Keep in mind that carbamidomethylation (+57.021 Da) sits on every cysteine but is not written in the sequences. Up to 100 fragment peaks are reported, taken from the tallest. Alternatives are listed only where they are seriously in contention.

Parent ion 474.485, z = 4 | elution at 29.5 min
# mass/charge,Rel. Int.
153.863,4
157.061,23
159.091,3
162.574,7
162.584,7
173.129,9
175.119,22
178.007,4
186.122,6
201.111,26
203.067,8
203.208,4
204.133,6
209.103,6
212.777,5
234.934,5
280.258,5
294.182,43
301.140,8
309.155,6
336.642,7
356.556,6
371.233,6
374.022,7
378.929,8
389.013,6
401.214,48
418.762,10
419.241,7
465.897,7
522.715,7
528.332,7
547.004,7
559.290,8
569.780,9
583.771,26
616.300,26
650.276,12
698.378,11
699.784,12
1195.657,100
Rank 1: DSHCSLGGRPVLGSAPER (confidence 90%)
Molecular formula: C77H127N27O27S
Bonds covered: 8 of 17
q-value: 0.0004
Peak identities:
175.119 y1
201.111 y3++
203.067 b2
401.214 y3
559.290 y5
583.771 b11++
616.300 y6
698.378 y14++
1195.657 y12

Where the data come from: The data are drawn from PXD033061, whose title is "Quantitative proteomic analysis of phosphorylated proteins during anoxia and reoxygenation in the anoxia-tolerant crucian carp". The sample was taken from Carassius carassius. Sample details: material: brain; extract: phosphopeptides (TiO2 enrichment). Peptides were produced with trypsin as the protease. MS/MS acquired on Q Exactive.